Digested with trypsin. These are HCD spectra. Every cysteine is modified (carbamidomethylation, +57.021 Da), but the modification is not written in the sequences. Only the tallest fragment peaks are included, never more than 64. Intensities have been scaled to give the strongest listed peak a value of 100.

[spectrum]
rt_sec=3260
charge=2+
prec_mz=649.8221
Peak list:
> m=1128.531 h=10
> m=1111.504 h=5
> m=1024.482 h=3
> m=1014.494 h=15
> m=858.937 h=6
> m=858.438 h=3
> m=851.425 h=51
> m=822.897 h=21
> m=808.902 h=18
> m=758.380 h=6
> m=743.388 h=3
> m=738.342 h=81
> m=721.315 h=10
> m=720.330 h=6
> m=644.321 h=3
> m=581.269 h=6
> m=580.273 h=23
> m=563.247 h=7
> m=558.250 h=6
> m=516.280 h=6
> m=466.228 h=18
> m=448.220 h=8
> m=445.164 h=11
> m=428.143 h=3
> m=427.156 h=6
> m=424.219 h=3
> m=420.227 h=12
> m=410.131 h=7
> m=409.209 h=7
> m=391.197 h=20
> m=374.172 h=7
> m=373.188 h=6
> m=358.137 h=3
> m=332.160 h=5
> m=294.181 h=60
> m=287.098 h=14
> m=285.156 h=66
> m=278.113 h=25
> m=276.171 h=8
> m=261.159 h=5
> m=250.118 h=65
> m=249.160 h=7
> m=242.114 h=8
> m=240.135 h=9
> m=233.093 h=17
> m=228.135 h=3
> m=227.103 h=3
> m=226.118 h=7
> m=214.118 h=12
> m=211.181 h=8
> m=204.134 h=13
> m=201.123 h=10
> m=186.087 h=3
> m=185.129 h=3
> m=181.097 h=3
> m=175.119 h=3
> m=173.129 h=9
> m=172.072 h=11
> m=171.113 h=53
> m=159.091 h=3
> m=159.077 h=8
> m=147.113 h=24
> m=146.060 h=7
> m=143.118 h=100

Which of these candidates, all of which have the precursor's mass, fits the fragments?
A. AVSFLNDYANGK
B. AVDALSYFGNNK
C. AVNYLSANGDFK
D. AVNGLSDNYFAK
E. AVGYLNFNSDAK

Answer: C

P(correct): 0.99
Annotation: a2 = 143.118; y1 = 147.113; int(SA) = 159.077; b2 = 171.113; int(NG) = 172.072; int(LS-CO) = 173.129; int(AN) = 186.087; int(LS) = 201.123; int(VN) = 214.118; int(NY-CO) = 250.118; y2-H2O = 276.171; int(NY) = 278.113; b3 = 285.156; int(NGD) = 287.098; y2 = 294.181; int(ANGD) = 358.137; y3-H2O = 391.197; y3 = 409.209; a4 = 420.227; b4 = 448.220; y4 = 466.228; y5-NH3 = 563.247; y5 = 580.273; y7-H2O = 720.330; y7-NH3 = 721.315; y7 = 738.342; y8 = 851.425; y9 = 1014.494; y10-NH3 = 1111.504; y10 = 1128.531